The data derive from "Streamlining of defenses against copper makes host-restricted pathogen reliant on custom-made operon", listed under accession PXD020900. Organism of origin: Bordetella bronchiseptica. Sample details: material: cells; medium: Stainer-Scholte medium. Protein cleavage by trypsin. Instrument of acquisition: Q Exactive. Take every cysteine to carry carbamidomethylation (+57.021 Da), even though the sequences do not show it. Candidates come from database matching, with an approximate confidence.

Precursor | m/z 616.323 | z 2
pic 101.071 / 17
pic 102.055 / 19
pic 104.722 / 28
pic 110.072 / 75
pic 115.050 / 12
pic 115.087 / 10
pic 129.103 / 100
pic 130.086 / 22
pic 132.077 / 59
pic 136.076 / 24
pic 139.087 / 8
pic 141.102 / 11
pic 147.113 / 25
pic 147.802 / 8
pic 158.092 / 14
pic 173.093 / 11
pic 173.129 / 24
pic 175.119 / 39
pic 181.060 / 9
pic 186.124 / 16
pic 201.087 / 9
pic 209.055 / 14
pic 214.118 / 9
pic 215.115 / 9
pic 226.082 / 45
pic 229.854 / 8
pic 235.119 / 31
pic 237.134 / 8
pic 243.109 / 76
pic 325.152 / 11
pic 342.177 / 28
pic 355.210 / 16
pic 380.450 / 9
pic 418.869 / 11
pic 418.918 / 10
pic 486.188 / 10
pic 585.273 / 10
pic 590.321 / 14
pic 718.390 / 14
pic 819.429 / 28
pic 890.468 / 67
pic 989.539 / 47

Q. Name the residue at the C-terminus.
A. That is arginine (R).

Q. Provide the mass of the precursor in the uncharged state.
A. 1230.631 Da, from (m/z − 1.00728) × 2.

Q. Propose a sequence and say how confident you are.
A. NQVATQSSLAGR
Estimated confidence: 99%

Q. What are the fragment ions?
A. {"imm. Q": 101.071, "y1-NH3": 158.092, "y1": 175.119, "a2": 215.115, "b2-NH3": 226.082, "b2": 243.109, "b3-NH3": 325.152, "b3": 342.177, "y6": 590.321, "y7": 718.390, "y8": 819.429, "y9": 890.468, "y10": 989.539}

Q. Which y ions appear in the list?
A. y1, y6, y7, y8, y9 and y10.

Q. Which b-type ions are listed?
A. b2 and b3.

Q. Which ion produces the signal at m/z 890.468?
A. You are looking at y9 at m/z 890.468, which corresponds to the last 9 residues (ATQSSLAGR), charge 1+.

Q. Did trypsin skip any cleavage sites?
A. No missed cleavages.